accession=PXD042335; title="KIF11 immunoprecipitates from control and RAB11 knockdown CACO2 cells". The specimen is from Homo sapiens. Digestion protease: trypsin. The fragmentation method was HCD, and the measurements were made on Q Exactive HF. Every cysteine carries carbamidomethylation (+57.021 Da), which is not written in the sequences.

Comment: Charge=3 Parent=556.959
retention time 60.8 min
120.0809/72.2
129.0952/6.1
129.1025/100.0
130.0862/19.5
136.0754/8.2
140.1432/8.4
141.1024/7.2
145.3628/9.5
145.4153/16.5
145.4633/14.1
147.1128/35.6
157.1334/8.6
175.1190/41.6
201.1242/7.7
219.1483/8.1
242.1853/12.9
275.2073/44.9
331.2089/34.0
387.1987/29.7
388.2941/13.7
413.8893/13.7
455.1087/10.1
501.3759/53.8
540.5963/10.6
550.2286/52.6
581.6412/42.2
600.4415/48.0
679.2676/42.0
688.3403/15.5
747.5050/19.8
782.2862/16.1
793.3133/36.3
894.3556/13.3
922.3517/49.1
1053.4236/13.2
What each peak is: imm(F) = 120.08, y1-H2O+ = 129.10, y1-NH3+ = 130.09, y1+ = 147.11, internal IK = 242.19, y2+ = 275.21, b3+ = 387.20, y3+ = 388.29, y4+ = 501.38, b4+ = 550.23, y5+ = 600.44, b5+ = 679.27, y6+ = 747.51, b6+ = 793.31, a7+ = 894.36, b7+ = 922.35
Peptide call: RTEM(+31.99)ENEFVLIKK
Confidence: highly likely
Chemical formula: C72H121N19O24S
Calculated mass: 1667.8553 Da
Matched intensity: 69%
Bond coverage: 10 of 12
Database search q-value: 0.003